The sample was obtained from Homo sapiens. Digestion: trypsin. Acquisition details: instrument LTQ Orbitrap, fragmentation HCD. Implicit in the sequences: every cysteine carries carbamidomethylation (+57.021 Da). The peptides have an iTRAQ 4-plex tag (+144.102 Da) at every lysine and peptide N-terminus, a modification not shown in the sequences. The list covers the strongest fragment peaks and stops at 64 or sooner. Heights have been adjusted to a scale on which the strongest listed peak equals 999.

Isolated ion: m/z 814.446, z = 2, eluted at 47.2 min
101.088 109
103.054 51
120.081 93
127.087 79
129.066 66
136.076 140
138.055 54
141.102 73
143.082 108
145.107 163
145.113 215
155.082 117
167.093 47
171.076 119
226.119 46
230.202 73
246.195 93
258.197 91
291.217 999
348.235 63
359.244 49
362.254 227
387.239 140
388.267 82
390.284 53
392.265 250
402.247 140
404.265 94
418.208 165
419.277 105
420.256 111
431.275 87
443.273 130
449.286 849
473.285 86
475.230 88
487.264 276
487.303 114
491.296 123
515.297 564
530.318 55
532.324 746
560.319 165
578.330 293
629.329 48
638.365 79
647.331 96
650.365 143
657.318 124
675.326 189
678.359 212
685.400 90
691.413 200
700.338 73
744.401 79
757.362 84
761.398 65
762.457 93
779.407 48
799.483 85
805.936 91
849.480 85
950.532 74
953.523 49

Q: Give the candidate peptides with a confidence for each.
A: LEQYTSAIEGTK (0.99)

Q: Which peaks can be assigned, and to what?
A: 136.08 imm Y | 230.20 a1 | 258.20 b1 | 291.22 y1 | 359.24 a2 | 387.24 b2 | 392.27 y2 | 431.28 y3-H2O | 449.29 y3 | 487.30 a3 | 515.30 b3 | 560.32 y4-H2O | 578.33 y4 | 650.37 a4 | 678.36 b4 | 691.41 y5 | 761.40 b5-H2O | 762.46 y6 | 779.41 b5 | 805.94 prec-NH3^2 | 849.48 y7 | 950.53 y8